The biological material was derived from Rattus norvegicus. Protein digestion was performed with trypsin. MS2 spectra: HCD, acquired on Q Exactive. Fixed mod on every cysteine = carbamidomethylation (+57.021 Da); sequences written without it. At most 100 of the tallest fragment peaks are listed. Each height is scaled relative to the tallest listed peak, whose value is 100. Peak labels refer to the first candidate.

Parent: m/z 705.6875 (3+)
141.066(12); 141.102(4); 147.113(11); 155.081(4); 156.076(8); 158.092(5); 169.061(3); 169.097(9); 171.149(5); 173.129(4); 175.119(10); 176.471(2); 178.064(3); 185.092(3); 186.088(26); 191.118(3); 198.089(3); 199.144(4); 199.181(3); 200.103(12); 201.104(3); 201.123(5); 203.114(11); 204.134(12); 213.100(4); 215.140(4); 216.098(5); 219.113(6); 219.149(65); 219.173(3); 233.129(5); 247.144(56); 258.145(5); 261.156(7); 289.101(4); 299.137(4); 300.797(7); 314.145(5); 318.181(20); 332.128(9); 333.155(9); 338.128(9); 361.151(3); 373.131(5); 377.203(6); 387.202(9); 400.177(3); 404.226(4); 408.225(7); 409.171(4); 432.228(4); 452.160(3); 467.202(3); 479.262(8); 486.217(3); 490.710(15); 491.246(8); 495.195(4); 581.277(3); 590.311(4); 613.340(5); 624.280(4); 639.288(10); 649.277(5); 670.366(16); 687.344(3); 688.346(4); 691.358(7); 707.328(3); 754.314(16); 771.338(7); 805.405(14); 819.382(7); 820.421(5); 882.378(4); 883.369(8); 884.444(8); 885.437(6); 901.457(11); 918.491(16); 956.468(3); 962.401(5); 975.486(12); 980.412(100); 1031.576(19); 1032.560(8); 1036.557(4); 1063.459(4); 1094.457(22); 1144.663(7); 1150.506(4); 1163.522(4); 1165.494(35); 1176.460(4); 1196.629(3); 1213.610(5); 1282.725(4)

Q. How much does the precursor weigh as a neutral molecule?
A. 2114.041 Da [(m/z − 1.00728) × 3].

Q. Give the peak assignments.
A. 147.113 = y1 +K; 377.203 = y3 +TE; 491.246 = y4 +N; 590.311 = y5 +V; 691.358 = y6 +T; 805.405 = y7 +N; 918.491 = y8 +L; 1031.576 = y9 +I; 1144.663 = y10 +I; 901.457 = y15++; 186.088 = b3 +GGA; 314.145 = b4 +Q; 258.145 = y2-H2O; 158.092 = a3

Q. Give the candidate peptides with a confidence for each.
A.
  GGAQYDQNHIILNTVNTEK (99%)
Probable co-eluting peptide: VFANPEDCAGFGK, charge 2, m/z 706.32; its peaks: 204.134 = y2; 247.144 = b2; 318.181 = b3; 408.225 = y4; 479.262 = y5; 639.288 = y6; 754.314 = y7; 980.412 = y9; 1094.457 = y10; 1165.494 = y11